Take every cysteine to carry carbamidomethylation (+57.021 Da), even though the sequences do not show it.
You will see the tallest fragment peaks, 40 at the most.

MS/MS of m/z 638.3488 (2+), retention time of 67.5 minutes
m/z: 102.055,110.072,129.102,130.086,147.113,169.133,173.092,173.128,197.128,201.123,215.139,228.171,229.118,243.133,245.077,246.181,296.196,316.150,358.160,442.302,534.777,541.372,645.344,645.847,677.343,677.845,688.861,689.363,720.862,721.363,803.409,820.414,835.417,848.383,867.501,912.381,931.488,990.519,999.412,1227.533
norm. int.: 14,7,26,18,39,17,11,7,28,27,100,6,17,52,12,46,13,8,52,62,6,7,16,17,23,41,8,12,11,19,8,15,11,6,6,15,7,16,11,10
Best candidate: TALGLGNSLGGSTK
Est. probability: 80%
Competing matches: something else (confidence 20%)
Precursor neutral mass: 1274.683 Da
Fragment matches: 147.11 -> y1, 129.10 -> y1-H2O, 130.09 -> y1-NH3, 990.52 -> y11, 820.41 -> y9, 173.09 -> b2

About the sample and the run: Digestion was done with trypsin. Fragmented using HCD.